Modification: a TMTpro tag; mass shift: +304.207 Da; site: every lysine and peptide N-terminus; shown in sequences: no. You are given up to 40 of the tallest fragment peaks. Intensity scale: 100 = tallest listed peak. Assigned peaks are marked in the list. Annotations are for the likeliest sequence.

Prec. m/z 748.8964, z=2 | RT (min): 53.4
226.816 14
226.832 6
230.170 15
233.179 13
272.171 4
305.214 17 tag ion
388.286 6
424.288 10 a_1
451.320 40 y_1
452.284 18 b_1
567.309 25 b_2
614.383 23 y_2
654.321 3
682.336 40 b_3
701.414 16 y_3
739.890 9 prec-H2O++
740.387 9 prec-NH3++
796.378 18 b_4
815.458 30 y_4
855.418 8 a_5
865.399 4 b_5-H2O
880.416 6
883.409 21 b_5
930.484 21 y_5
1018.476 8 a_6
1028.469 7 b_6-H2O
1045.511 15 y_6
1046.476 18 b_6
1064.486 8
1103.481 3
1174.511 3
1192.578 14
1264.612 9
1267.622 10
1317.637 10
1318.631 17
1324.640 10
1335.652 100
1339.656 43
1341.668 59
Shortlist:
1. FDDNSYK	very strong, 99%
Molecular formula: C55[13C]14H103N11[15N]4O21; Calculated mass: 1495.7804 Da; Precursor mass error: -1.4 ppm

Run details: The proteins had been digested by trypsin. Note that the instrument was Orbitrap Fusion Lumos.